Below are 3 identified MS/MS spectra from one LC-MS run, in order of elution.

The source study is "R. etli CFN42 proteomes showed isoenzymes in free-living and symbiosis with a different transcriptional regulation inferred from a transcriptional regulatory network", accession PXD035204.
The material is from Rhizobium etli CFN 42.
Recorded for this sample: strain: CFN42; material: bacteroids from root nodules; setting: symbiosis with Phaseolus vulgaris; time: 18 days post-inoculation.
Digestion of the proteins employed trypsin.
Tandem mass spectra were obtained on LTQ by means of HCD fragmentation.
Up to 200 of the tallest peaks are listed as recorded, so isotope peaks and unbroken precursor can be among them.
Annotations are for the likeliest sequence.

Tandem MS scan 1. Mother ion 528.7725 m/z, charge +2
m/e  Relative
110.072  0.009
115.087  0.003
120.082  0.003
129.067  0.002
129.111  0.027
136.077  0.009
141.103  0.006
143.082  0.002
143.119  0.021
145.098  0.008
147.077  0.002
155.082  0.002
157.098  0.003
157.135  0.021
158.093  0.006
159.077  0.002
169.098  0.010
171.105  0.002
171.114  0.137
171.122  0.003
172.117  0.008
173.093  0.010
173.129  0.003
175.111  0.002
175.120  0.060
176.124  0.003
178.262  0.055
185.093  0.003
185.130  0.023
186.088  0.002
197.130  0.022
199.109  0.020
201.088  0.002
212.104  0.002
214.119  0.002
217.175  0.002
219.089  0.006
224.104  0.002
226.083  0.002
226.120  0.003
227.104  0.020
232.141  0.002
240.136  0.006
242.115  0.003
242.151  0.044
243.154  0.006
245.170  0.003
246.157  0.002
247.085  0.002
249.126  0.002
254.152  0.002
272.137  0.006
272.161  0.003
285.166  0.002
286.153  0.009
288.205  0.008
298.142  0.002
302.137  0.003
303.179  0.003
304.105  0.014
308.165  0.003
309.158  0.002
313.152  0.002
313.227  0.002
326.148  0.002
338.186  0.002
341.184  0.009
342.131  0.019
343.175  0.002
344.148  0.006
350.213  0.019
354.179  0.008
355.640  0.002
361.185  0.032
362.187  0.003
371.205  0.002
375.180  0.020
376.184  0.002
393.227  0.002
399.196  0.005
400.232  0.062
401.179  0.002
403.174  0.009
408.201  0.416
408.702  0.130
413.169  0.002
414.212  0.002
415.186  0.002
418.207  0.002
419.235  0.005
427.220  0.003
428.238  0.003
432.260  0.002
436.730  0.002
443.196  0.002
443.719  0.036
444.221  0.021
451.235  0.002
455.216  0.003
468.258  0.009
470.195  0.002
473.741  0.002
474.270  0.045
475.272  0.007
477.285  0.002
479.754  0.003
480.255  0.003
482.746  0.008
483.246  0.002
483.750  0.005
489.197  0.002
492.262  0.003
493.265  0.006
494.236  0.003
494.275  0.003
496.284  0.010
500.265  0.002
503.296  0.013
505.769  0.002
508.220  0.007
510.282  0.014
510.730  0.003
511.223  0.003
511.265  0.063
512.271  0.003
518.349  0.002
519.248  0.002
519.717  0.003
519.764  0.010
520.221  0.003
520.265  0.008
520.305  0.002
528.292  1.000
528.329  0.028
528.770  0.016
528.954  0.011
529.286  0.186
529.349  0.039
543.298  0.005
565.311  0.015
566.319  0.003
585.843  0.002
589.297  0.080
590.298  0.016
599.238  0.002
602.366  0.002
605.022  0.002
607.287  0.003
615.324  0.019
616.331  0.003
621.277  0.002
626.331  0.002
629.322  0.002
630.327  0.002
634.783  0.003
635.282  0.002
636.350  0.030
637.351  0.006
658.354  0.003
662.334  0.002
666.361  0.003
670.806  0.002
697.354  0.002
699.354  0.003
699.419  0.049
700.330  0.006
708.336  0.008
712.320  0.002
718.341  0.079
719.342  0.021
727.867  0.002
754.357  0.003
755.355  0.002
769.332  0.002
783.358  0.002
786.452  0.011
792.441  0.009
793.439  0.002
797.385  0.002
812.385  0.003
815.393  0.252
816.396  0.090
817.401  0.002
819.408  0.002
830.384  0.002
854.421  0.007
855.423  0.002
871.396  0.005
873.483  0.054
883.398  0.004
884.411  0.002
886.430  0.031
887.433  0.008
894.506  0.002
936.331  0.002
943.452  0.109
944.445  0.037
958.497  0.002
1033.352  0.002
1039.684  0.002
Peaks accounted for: 175.120 is y1 +R; 361.185 is y3 +GE; 474.270 is y4 +I; 589.297 is y5 +D; 718.341 is y6 +E; 815.393 is y7 +P; 408.201 is y7++; 886.430 is y8 +A; 443.719 is y8++; 943.452 is y9 +G; 171.114 is b2 +LG; 242.151 is b3 +A; 158.093 is y1-NH3; 286.153 is y2-H2O; 343.175 is y3-H2O; 700.330 is y6-H2O; 797.385 is y7-H2O; 399.196 is y7-H2O++; 143.119 is a2; 519.764 is parent-H2O++; 528.770 is parent++; 129.067 is internal-GA; 141.103 is internal-AP-CO; 169.098 is internal-AP; 199.109 is internal-PE-CO; 226.120 is internal-GAP; 227.104 is internal-PE; 298.142 is internal-APE; 342.131 is internal-PED; 413.169 is internal-APED; 415.186 is internal-EDIG; 455.216 is internal-PEDI; 172.117 is b2 isotope; 176.124 is y1 isotope; 243.154 is b3 isotope; 362.187 is y3 isotope; 408.702 is y7++ isotope; 444.221 is y8++ isotope; 475.272 is y4 isotope; 520.265 is parent-H2O++ isotope; 590.298 is y5 isotope; 719.342 is y6 isotope; 816.396 is y7 isotope; 817.401 is y7 2nd isotope; 887.433 is y8 isotope
Likeliest peptide: LGAPEDIGER
Certainty: 0.99

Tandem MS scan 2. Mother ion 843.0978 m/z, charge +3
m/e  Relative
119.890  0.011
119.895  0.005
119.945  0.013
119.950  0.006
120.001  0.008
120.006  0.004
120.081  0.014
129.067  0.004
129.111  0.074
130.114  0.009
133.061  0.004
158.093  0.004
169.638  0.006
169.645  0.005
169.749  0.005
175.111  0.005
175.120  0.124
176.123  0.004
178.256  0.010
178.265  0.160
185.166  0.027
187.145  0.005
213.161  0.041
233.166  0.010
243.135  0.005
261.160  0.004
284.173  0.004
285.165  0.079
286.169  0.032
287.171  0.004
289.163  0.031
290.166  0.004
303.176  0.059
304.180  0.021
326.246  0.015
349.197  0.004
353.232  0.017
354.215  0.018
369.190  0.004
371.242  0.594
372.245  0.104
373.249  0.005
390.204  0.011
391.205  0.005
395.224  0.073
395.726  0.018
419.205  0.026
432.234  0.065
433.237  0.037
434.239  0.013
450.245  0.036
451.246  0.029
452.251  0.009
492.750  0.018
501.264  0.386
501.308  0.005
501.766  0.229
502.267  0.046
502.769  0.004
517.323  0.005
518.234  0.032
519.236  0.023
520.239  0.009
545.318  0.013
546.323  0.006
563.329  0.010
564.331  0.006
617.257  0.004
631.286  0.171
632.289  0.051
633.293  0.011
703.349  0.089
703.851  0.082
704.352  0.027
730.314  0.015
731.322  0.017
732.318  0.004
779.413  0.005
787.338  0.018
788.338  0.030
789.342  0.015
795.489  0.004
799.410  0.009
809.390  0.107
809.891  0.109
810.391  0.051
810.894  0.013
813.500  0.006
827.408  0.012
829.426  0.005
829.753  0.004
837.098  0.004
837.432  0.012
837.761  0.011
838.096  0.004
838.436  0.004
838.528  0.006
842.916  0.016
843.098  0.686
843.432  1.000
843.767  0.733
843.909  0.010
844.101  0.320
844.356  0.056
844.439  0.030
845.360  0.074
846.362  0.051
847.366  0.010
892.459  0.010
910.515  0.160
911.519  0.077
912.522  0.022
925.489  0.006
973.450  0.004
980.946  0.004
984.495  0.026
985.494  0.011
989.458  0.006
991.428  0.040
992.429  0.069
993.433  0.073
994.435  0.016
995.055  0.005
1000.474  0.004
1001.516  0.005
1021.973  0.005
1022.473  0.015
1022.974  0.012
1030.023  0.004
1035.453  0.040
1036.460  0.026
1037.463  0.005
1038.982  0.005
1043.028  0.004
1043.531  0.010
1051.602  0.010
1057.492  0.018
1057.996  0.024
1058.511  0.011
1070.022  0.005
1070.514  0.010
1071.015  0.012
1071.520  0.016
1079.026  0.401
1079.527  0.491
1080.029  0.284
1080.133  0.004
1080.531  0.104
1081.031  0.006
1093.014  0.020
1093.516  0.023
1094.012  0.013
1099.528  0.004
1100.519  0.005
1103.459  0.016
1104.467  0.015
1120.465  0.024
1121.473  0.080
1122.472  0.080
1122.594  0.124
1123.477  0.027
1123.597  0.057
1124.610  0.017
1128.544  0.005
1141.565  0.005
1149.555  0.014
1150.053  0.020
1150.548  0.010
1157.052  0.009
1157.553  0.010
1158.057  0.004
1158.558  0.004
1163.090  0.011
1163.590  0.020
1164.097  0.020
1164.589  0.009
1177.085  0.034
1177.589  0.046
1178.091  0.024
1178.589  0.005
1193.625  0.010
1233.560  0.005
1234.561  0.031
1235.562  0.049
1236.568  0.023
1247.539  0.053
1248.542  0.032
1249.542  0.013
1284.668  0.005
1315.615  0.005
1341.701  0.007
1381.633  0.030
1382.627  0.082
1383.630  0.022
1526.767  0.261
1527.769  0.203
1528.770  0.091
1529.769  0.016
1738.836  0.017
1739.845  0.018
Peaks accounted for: 175.120 is y1 +R; 371.242 is y3 +PV; 395.224 is y6++ +RFD; 1001.516 is y8 +PD; 501.264 is y8++; 703.349 is y12++; 809.390 is y14++ +PD; 213.161 is b2 +VL; 326.246 is b3 +I; 795.489 is b8; 910.515 is b9 +D; 1122.594 is b11 +PD; 1193.625 is b12 +A; 1526.767 is b15 +FAD; 1738.836 is b17 +PD; 1079.026 is b20++ +RFD; 1177.085 is b22++ +PV; 158.093 is y1-NH3; 353.232 is y3-H2O; 354.215 is y3-NH3; 984.495 is y8-NH3; 492.750 is y8-NH3++; 1099.528 is y9-NH3; 1021.973 is y18-NH3++; 1057.492 is y19-NH3++; 1093.014 is y20-NH3++; 1149.555 is y21-NH3++; 1070.022 is b20-H2O++; 1070.514 is b20-NH3++; 185.166 is a2; 837.098 is parent-H2O+++; 843.098 is parent+++; 129.067 is internal-AG; 304.180 is internal-RF; 369.190 is internal-RDP; 419.205 is internal-DRF; 617.257 is internal-PDAFAD; 631.286 is internal-PDRFD; 120.081 is Imm-F; 176.123 is y1 isotope; 372.245 is y3 isotope; 373.249 is y3 2nd isotope; 395.726 is y6++ isotope; 501.766 is y8++ isotope; 502.267 is y8++ 2nd isotope; 502.769 is y8++ 3rd isotope; 632.289 is internal-PDRFD isotope; 633.293 is internal-PDRFD 2nd isotope; 703.851 is y12++ isotope; 704.352 is y12++ 2nd isotope; 809.891 is y14++ isotope; 810.391 is y14++ 2nd isotope; 810.894 is y14++ 3rd isotope; 837.432 is parent-H2O+++ isotope; 837.761 is parent-H2O+++ 2nd isotope; 838.096 is parent-H2O+++ 3rd isotope; 843.432 is parent+++ isotope; 843.767 is parent+++ 2nd isotope; 844.101 is parent+++ 3rd isotope; 911.519 is b9 isotope; 912.522 is b9 2nd isotope; 985.494 is y8-NH3 isotope; 1057.996 is y19-NH3++ isotope; 1071.015 is b20-NH3++ isotope; 1071.520 is b20-NH3++ 2nd isotope; 1079.527 is b20++ isotope; 1080.029 is b20++ 2nd isotope; 1080.531 is b20++ 3rd isotope; 1093.516 is y20-NH3++ isotope; 1094.012 is y20-NH3++ 2nd isotope; 1123.597 is b11 isotope; 1124.610 is b11 2nd isotope; 1150.053 is y21-NH3++ isotope; 1150.548 is y21-NH3++ 2nd isotope; 1177.589 is b22++ isotope; 1178.091 is b22++ 2nd isotope; 1178.589 is b22++ 3rd isotope; 1527.769 is b15 isotope; 1528.770 is b15 2nd isotope; 1529.769 is b15 3rd isotope; 1739.845 is b17 isotope
Likeliest peptide: VLIAAGNRDPDAFADPDRFDPVR
Certainty: 0.90

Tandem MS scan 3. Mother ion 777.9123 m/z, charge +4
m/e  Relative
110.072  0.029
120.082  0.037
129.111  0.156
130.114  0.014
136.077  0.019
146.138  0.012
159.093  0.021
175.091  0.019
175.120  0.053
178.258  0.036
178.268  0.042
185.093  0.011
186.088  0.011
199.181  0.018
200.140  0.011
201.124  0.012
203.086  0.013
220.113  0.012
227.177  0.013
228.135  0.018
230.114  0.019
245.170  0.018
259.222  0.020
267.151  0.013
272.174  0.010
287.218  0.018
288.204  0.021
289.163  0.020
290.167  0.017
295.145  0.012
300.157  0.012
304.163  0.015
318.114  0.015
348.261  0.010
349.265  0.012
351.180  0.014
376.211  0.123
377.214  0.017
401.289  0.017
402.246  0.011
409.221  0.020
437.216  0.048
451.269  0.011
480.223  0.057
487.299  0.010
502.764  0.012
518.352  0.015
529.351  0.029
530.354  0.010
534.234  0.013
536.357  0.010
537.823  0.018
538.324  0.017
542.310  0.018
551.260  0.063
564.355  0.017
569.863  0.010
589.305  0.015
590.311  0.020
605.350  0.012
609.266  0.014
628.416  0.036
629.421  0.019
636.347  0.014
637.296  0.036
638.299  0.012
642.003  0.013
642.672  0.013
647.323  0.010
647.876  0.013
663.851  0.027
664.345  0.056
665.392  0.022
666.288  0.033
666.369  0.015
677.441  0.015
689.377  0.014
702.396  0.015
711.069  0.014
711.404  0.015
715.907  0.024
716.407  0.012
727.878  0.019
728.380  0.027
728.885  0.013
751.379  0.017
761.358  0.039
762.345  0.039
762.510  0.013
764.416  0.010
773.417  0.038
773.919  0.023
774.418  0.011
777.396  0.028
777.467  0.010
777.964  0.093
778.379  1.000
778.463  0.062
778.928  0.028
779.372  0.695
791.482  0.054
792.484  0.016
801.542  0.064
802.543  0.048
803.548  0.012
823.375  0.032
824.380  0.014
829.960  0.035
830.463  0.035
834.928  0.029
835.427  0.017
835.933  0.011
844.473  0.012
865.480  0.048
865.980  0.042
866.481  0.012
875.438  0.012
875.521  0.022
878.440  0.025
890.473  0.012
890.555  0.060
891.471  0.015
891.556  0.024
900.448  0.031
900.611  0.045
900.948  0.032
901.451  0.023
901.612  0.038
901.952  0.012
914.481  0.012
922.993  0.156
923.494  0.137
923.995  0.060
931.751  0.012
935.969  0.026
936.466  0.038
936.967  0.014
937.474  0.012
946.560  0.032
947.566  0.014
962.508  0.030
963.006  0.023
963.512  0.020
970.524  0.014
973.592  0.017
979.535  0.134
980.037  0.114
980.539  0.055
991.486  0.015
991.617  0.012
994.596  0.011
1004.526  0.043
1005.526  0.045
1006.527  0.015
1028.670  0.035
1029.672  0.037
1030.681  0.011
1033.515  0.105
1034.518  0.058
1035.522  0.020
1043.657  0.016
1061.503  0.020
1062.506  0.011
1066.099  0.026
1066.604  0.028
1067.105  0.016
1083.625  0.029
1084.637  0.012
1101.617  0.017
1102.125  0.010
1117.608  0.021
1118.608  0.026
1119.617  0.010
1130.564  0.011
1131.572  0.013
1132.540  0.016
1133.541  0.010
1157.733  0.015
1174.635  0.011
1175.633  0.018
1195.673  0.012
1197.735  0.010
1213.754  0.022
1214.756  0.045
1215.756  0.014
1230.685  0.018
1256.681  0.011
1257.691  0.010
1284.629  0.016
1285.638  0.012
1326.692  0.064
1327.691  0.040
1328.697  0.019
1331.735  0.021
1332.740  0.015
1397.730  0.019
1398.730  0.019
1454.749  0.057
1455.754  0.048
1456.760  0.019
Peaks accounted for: 175.120 is y1 +R; 304.163 is y2 +E; 637.296 is y5 +GFE; 823.375 is y6 +W; 936.466 is y7 +L; 1033.515 is y8 +P; 1130.564 is y9 +P; 227.177 is b2 +IL; 451.269 is b4 +SH; 564.355 is b5 +L; 677.441 is b6 +L; 791.482 is b7 +N; 890.555 is b8 +V; 1326.692 is y11-H2O; 663.851 is y11-H2O++; 664.345 is y11-NH3++; 1397.730 is y12-H2O; 1454.749 is y13-H2O; 727.878 is y13-H2O++; 728.380 is y13-NH3++; 834.928 is y15-H2O++; 900.448 is y16-H2O++; 935.969 is y17-H2O++; 973.592 is b9-H2O; 487.299 is b9-H2O++; 537.823 is b10-H2O++; 1256.681 is b24-NH3++; 199.181 is a2; 536.357 is a5; 773.417 is parent-H2O++++; 228.135 is internal-VGA; 318.114 is internal-AMD; 110.072 is Imm-H; 120.082 is Imm-F; 159.093 is Imm-W; 538.324 is b10-H2O++ isotope; 638.299 is y5 isotope; 728.885 is y13-NH3++ isotope; 792.484 is b7 isotope; 824.380 is y6 isotope; 835.427 is y15-H2O++ isotope; 835.933 is y15-H2O++ 2nd isotope; 891.556 is b8 isotope; 900.948 is y16-H2O++ isotope; 901.451 is y16-H2O++ 2nd isotope; 901.952 is y16-H2O++ 3rd isotope; 937.474 is y7 isotope; 1034.518 is y8 isotope; 1035.522 is y8 2nd isotope; 1131.572 is y9 isotope; 1327.691 is y11-H2O isotope; 1328.697 is y11-H2O 2nd isotope; 1398.730 is y12-H2O isotope; 1455.754 is y13-H2O isotope; 1456.760 is y13-H2O 2nd isotope
Likeliest peptide: ILSHLLNVTTQAMDVGALTPPLWGFEER
Certainty: 0.90